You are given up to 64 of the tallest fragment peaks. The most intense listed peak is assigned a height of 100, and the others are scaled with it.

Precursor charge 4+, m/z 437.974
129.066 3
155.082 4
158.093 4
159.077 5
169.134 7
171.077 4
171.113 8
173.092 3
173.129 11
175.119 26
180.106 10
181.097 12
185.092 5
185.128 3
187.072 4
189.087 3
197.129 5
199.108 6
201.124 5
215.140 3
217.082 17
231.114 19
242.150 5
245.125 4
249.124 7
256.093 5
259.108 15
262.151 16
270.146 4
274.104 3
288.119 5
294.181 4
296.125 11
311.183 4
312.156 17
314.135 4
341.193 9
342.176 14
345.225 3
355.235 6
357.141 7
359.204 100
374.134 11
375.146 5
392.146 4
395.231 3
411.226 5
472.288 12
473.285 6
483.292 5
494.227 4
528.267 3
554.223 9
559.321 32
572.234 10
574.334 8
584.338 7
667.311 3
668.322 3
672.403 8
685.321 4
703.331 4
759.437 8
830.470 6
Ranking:
1. EFDPTITDASLSLPSR (0.99)
Bond coverage: 10 of 15
Protein: Caldesmon (CALD1, Q05682)
Order taken from the database: E1-D3, P4-I6, T7-D8
Peaks accounted for: y1 = 175.12; y2 = 262.15; y3 = 359.20; y3^2+ = 180.11; y4 = 472.29; y5 = 559.32; y6 = 672.40; y7 = 759.44; y8 = 830.47; b3 = 392.15; b6 = 703.33; y1-17 = 158.09; y2-17 = 245.13; y3-18 = 341.19; y3-17 = 342.18; b2-18 = 259.11; b3-18 = 374.13; b5-18 = 572.23; b6-18 = 685.32; a2 = 249.12; internal AS = 159.08; internal PT-28 = 171.11; internal SL-28 = 173.13; internal PT-18 = 181.10; internal PS = 185.09; internal DA = 187.07; internal TD-28 = 189.09; internal TI-18 = 197.13; internal PT = 199.11; internal SL = 201.12; internal TI = 215.14; internal TD = 217.08; internal DAS-18 = 256.09; internal DAS = 274.10; internal TDA = 288.12; internal DPT-18 = 296.13; internal DPT = 314.14; internal PTITD = 528.27

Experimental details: Biological source: Homo sapiens. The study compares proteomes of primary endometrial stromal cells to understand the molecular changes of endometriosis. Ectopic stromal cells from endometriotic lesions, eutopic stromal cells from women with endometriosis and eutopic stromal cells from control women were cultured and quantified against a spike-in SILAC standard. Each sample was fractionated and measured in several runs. Experimental condition: material: eutopic endometrial stromal cells; method: SILAC spike-in standard, Q Exactive LC-MS/MS. Peptides were generated by digestion with trypsin. Fragmented by HCD.